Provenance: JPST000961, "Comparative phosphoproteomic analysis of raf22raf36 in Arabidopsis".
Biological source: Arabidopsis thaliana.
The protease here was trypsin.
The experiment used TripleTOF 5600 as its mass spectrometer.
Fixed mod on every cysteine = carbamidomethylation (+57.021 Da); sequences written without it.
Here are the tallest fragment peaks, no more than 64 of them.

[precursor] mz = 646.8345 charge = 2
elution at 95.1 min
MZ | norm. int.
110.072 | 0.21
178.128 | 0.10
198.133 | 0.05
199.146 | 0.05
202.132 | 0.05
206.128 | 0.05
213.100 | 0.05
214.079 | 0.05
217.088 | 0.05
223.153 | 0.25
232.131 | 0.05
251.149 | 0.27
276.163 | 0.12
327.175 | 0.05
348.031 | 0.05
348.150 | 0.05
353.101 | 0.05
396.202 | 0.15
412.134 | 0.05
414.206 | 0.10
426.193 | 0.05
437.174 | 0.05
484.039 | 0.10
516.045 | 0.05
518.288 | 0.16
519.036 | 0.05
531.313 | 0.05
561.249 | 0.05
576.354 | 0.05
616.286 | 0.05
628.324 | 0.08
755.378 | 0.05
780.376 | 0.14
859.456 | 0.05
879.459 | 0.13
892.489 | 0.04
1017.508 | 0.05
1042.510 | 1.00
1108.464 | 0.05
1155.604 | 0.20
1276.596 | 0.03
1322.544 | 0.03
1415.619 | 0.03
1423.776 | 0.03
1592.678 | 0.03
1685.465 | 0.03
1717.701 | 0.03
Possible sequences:
* HLYVFDLETR (prob. 0.99)
Precursor error: -1.3 ppm
Fragment matches: y8 at 1042.510, b2 at 251.149, a2 at 223.153, immonium H at 110.072, y9 at 1155.604, y4 at 518.288, b3-H2O at 396.202, y6 at 780.376, y7 at 879.459, y2 at 276.163, b3 at 414.206, y5-NH3 at 616.286, b8 at 1017.508